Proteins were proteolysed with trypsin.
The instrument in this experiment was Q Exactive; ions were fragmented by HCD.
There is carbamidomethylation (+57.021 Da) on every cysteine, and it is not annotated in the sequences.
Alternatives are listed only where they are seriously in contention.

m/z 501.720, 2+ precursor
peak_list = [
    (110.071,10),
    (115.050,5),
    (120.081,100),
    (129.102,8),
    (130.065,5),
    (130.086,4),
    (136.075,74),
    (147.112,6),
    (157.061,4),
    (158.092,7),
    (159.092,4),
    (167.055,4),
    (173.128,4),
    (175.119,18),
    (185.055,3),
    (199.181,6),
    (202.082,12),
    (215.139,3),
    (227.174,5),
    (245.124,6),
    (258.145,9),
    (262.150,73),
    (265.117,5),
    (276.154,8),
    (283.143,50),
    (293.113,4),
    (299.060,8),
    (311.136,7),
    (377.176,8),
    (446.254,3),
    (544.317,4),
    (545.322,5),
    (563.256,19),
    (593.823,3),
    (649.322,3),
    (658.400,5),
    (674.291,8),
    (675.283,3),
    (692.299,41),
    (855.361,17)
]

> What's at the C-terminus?
R (arginine).

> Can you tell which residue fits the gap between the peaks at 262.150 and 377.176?
Peak-to-peak difference 115.026; matches aspartate (D), residue mass 115.027.

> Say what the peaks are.
120.081: Imm-F
136.075: Imm-Y
158.092: y1-NH3
159.092: Imm-W
175.119: y1
245.124: y2-NH3
262.150: y2
265.117: internal-YE-CO
283.143: a2
293.113: internal-YE
311.136: b2
377.176: y3
563.256: y4
674.291: y5-H2O
692.299: y5
855.361: y6

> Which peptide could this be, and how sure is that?
1. FYEWDSR (99%)

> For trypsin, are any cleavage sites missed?
None were missed.

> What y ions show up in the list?
y1, y2, y3, y4, y5 and y6.

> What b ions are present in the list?
b2.